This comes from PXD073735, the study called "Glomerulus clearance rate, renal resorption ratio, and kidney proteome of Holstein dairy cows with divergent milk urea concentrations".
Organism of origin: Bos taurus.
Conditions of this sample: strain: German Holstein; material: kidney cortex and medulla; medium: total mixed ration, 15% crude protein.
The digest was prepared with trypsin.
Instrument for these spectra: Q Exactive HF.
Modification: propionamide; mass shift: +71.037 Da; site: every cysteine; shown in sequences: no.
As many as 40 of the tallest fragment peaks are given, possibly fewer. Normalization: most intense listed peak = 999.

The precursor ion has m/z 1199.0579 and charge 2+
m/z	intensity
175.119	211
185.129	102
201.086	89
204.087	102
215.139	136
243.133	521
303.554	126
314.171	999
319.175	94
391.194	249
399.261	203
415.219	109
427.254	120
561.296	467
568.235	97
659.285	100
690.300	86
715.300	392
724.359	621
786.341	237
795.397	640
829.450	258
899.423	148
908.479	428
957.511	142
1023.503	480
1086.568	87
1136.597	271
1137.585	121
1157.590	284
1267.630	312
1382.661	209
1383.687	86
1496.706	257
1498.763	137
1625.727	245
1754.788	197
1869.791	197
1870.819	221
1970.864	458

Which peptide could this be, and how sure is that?
LEAITDEENDMLDLAYGLTDR - 99%

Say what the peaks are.
175.119	y1
185.129	int. AI
201.086	int. EA
215.139	a2
243.133	b2
314.171	b3
391.194	y3
399.261	a4
415.219	int. EAIT
427.254	b4
561.296	y5
724.359	y6
795.397	y7
908.479	y8
1023.503	y9
1136.597	y10
1267.630	y11
1382.661	y12
1496.706	y13
1625.727	y14
1754.788	y15
1869.791	y16
1970.864	y17

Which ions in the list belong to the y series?
y1, y3, y5, y6, y7, y8, y9, y10, y11, y12, y13, y14, y15, y16 and y17.

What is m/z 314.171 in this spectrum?
mz=314.171; ion=b3; description=the first 3 residues (LEA), charge 1+

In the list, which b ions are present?
b2, b3 and b4.